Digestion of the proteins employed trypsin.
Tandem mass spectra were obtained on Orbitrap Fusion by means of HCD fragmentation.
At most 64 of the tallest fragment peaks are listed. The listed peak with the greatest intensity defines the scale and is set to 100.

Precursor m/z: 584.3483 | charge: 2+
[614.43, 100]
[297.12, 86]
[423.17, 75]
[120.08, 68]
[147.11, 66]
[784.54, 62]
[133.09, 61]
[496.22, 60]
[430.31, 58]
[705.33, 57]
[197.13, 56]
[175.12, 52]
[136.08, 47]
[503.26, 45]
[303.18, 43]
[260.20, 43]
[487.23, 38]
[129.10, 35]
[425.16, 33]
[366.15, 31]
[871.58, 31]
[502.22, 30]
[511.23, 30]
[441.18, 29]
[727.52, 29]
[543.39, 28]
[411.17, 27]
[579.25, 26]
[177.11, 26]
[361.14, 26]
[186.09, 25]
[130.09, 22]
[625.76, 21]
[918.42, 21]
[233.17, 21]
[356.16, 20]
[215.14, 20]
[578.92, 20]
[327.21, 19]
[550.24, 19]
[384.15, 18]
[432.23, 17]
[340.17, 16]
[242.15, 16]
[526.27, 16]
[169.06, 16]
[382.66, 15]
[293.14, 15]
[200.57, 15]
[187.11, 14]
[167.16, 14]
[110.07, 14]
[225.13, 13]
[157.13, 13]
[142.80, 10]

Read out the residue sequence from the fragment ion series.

The precursor ion (m/z 584.3483, charge 2+) has a neutral mass of 1166.682 Da.

y ions: C-terminus first, starting mass water plus a proton (19.018):
y1 147.11: +128.09 = K
y2 260.20: +113.09 = L/I
y4 430.31: +170.11 = a gap that fits A + V, or G + L/I (order open)
y5 543.39: +113.08 = L/I
y6 614.43: +71.04 = A
y7 727.52: +113.09 = L/I
y8 784.54: +57.02 = G
y9 871.58: +87.04 = S
Delta mass, final y ion to intact peptide (MH+): 296.11 = a stretch of undetermined residues

Stepping through the b ions from the N-terminus, beginning from a proton (1.007):
b? 169.06: +168.05 = a stretch of undetermined residues
b? 297.12: +128.06 = Q
b? 384.15: +87.03 = S
b? 441.18: +57.03 = G

Partial sequence: {168.05}QSGLAL{170.11}LK. L = Leu or Ile.

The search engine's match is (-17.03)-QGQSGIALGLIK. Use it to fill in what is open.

Gap 168.05 -> (-17.03)-QG (168.053)
Gap 170.11 -> GL (170.106)
Peptide mass: 1166.666 Da (calculated).

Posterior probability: 0.99
Peak assignments: 129.10 (y1-H2O), 130.09 (y1-NH3), 147.11 (y1), 169.06 (b2), 242.15 (internal GIA), 260.20 (y2), 297.12 (b3), 356.16 (a4), 366.15 (b4-H2O), 384.15 (b4), 423.17 (b5-H2O), 430.31 (y4), 441.18 (b5), 543.39 (y5), 614.43 (y6), 727.52 (y7), 784.54 (y8), 871.58 (y9)